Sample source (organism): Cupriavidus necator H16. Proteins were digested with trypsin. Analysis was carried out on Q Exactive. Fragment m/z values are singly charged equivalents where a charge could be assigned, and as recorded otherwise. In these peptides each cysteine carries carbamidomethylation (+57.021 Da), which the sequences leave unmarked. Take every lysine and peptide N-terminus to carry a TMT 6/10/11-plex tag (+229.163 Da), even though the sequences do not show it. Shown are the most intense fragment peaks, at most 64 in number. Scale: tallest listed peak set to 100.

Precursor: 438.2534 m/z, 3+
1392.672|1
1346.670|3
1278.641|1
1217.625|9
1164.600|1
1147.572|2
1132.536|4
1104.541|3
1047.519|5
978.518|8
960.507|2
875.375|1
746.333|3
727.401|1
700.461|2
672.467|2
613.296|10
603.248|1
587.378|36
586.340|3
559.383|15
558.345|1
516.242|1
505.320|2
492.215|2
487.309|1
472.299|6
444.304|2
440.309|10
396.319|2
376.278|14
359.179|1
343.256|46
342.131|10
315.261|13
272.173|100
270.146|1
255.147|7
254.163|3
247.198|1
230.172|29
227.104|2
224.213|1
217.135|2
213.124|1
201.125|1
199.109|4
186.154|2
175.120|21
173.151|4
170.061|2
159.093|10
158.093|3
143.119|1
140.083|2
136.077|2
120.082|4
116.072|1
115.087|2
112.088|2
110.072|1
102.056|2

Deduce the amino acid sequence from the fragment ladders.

Precursor at m/z 438.2534 and 3+, hence neutral mass 1311.738 Da.

In the y series, reading runs from the C-terminus and begins at water plus a proton (19.018):
y1 175.120: +156.102 = R
y2 272.173: +97.053 = P
y4 516.242: +244.069 = tentatively D + E, or M(+15.99) + P, order unknown
y5 613.296: +97.054 = P
End of the y ladder to MH+: 699.45 = a gap, left open

We read the b series from the N-terminus, starting from a proton (1.007):
b1 343.256: +342.249 = L/I with the terminal +229.16
b2 440.309: +97.053 = P
b3 587.378: +147.069 = F
b4 700.461: +113.083 = L/I

That gives LPFLP{244.069}PR; these steps do not settle the rest. I and L are not distinguished.

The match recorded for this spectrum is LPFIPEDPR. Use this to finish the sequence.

- ED: calculated 244.070, observed 244.069
Total: 1311.739 Da calculated, 1311.738 Da from the precursor.

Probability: 0.99
Fragment annotation:
  175.120 y1 +R
  272.173 y2 +P
  516.242 y4 +ED
  613.296 y5 +P
  343.256 b1 +L
  440.309 b2 +P
  587.378 b3 +F
  700.461 b4 +I
  158.093 y1-NH3
  254.163 y2-H2O
  255.147 y2-NH3
  315.261 a1
  559.383 a3
  672.467 a4
  199.109 internal PE-CO
  227.104 internal PE
  342.131 internal PED
  102.056 imm. E
  112.088 imm. R-NH3
  120.082 imm. F
  230.172 intact tag